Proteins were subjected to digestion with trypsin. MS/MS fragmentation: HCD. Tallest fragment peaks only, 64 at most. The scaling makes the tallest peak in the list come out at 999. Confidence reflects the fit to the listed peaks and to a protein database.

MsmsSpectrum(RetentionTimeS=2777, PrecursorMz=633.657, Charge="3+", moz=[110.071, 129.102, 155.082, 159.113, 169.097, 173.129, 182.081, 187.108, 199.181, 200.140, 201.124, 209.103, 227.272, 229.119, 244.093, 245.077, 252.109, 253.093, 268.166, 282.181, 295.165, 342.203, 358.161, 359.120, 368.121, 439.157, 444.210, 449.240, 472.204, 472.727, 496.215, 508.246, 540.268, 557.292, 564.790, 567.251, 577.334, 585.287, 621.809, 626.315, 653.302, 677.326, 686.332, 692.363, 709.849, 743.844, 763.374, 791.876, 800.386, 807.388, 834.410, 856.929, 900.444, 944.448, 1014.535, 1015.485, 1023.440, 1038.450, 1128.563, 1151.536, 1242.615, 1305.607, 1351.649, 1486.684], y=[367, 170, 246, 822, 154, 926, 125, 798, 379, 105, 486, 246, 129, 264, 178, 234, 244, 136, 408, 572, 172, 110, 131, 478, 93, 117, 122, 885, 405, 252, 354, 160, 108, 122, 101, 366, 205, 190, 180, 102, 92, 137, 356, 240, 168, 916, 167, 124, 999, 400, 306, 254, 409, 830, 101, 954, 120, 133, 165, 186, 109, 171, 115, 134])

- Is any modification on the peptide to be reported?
  No, there is none to report.

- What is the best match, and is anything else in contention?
  VSILDENIAHDDKPGLY
Probability: 99%

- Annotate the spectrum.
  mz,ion
182.08,y1
295.17,y2
449.24,y4
577.33,y5
692.36,y6
807.39,y7
944.45,y8
472.73,y8 2+
1015.49,y9
508.25,y9 2+
1128.56,y10
564.79,y10 2+
1242.62,y11
621.81,y11 2+
686.33,y12 2+
1486.68,y13
743.84,y13 2+
800.39,y14 2+
856.93,y15 2+
900.44,y16 2+
187.11,b2
677.33,y12-H2O 2+
791.88,y14-NH3 2+
169.10,b2-H2O
282.18,b3-H2O
1305.61,b12-NH3
653.30,b12-NH3 2+
159.11,a2
155.08,internal PG
173.13,internal SI-CO
201.12,internal SI
209.10,internal AH
229.12,internal LD
244.09,internal EN
245.08,internal DE
253.09,internal HD
268.17,internal PGL
342.20,internal ILD
358.16,internal LDE
359.12,internal DEN
368.12,internal HDD
439.16,internal AHDD
472.20,internal LDEN
496.22,internal HDDK
110.07,immonium H

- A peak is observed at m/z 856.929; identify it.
  The identity of the m/z 856.929 peak is y15 2+: the last 15 residues (ILDENIAHDDKPGLY), charge 2+.

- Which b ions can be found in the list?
  b2.

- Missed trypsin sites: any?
  None present.

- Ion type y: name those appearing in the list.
  y1, y2, y4, y5, y6, y7, y8, y9, y10, y11, y12, y13, y14, y15 and y16.